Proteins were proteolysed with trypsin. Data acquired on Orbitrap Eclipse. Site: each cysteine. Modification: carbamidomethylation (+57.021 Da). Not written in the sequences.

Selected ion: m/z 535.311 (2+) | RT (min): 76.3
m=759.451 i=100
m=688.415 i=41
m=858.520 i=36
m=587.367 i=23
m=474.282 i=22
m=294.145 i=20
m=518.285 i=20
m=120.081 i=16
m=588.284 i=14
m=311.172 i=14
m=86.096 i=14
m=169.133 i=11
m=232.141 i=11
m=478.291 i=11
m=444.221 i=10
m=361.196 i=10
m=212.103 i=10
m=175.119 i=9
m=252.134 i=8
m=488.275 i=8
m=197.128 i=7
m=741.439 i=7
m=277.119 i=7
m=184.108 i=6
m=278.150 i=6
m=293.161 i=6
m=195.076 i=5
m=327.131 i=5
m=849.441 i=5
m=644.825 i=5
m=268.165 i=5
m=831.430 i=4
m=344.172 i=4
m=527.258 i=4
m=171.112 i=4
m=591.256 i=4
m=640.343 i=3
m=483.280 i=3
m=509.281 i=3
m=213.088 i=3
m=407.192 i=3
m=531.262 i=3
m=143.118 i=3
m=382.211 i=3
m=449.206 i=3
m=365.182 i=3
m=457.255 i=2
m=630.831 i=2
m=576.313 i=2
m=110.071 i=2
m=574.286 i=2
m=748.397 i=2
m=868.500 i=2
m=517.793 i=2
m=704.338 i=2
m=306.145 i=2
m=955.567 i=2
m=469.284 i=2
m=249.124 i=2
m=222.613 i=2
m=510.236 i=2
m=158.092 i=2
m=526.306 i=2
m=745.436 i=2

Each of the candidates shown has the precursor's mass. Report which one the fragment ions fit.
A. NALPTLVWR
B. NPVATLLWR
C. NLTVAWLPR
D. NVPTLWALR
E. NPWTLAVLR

Answer: B
Matching b and y ions: 4 for A, 12 for B, 4 for C, 5 for D and 5 for E.

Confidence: firm
Fragment ions: 86.10 is imm. L/I, 143.12 is internal VA-CO, 158.09 is y1-NH3, 169.13 is internal PV-CO, 171.11 is internal VA, 175.12 is y1, 184.11 is a2, 195.08 is b2-NH3, 197.13 is internal PV, 212.10 is b2, 268.17 is internal PVA, 293.16 is b3-H2O, 294.15 is b3-NH3, 311.17 is b3, 344.17 is y2-NH3, 361.20 is y2, 365.18 is b4-NH3, 382.21 is b4, 457.26 is y3-NH3, 469.28 is y8-H2O^2, 474.28 is y3, 478.29 is y8^2, 526.31 is precursor-H2O^2, 587.37 is y4, 688.42 is y5, 741.44 is y6-H2O, 759.45 is y6, 858.52 is y7, 955.57 is y8